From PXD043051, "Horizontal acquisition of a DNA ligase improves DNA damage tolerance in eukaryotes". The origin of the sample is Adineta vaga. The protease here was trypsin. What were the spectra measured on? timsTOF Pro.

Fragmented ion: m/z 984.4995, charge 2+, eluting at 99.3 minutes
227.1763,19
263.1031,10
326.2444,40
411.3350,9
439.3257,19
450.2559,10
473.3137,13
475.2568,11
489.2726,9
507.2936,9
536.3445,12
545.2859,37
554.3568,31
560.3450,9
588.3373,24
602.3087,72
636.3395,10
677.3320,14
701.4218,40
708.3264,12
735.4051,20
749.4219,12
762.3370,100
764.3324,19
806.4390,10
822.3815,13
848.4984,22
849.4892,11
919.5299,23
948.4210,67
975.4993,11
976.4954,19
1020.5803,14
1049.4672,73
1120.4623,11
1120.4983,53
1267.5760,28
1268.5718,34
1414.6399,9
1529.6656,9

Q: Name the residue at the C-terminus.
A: R, arginine.

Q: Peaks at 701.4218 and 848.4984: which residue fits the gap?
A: Measured gap 147.0766 versus residue mass 147.0684: a match to phenylalanine (F).

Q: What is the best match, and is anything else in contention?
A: LIVLDFFATWC[Carbamidomethyl]GPC[Carbamidomethyl]LR (firm)

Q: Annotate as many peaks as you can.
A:
* 545.2859 = y4
* 602.3087 = y5
* 762.3370 = y6
* 948.4210 = y7
* 1049.4672 = y8
* 1120.4983 = y9
* 1267.5760 = y10
* 1414.6399 = y11
* 1529.6656 = y12
* 227.1763 = b2
* 326.2444 = b3
* 439.3257 = b4
* 554.3568 = b5
* 701.4218 = b6
* 848.4984 = b7
* 919.5299 = b8
* 1020.5803 = b9
* 536.3445 = b5-H2O
* 411.3350 = a4
* 975.4993 = prec-H2O++
* 263.1031 = internal-DF
* 475.2568 = internal-VLDF
* 1268.5718 = y10 isotope

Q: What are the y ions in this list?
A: y4, y5, y6, y7, y8, y9, y10, y11 and y12.